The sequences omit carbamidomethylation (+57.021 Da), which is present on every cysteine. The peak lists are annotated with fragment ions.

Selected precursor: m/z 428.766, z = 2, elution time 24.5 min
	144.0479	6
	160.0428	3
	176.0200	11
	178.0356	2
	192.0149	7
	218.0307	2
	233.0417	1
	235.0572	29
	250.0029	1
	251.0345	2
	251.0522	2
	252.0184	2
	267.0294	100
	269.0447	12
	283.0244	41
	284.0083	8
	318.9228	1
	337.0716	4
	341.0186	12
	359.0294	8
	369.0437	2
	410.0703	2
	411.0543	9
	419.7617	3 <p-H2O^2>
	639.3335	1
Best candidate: LSIGLTPR (0.60); another sequence or form (0.40)
Observed mass: 855.517 Da

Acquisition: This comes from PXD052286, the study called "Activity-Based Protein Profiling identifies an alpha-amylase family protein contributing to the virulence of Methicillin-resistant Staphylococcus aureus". Species: Staphylococcus aureus. Conditions of this sample: strain: USA300 JE2; material: cells; medium: tryptic soy agar with 100 mM MgCl2; time: 24 h growth; extract: streptavidin enrichment of probe-labelled proteins. Peptides were generated by digestion with trypsin. Instrument: LTQ Orbitrap; fragmentation: CID.